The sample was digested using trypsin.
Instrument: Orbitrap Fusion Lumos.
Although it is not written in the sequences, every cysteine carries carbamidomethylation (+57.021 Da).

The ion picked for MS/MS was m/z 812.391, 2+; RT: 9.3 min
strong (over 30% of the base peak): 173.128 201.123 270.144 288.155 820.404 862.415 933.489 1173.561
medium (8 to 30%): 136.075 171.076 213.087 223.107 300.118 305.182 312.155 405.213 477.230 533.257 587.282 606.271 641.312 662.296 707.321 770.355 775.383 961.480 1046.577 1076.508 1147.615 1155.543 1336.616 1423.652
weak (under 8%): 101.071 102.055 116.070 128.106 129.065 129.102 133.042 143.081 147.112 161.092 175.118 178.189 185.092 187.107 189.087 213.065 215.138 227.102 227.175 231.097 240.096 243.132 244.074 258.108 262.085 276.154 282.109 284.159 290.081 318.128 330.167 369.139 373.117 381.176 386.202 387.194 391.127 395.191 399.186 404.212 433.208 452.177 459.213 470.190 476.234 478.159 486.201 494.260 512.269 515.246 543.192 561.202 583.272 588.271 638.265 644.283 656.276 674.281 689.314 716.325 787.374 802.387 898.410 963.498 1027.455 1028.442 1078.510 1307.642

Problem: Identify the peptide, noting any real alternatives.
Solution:
* TVSYPDVSLEEQEK	near certain

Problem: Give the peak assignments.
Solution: y1 = 147.112 | y2 = 276.154 | y3 = 404.212 | y4 = 533.257 | y5 = 662.296 | y6 = 775.383 | y7 = 862.415 | y8 = 961.480 | y9 = 1076.508 | y10 = 1173.561 | y10++ = 587.282 | y11 = 1336.616 | y12 = 1423.652 | b2 = 201.123 | b3 = 288.155 | y1-H2O = 129.102 | y3-H2O = 386.202 | y4-H2O = 515.246 | y5-H2O = 644.283 | y10-H2O = 1155.543 | b3-H2O = 270.144 | b4-H2O = 433.208 | a2 = 173.128 | int PD-CO = 185.092 | int VS = 187.107 | int PD = 213.087 | int LE-CO = 215.138 | int EQ-H2O = 240.096 | int LE = 243.132 | int EQ = 258.108 | int PDV = 312.155 | int SLE = 330.167 | int PDVS = 399.186 | int PDVSL = 512.269 | int PDVSLE = 641.312 | imm Q = 101.071 | imm E = 102.055 | imm Y = 136.075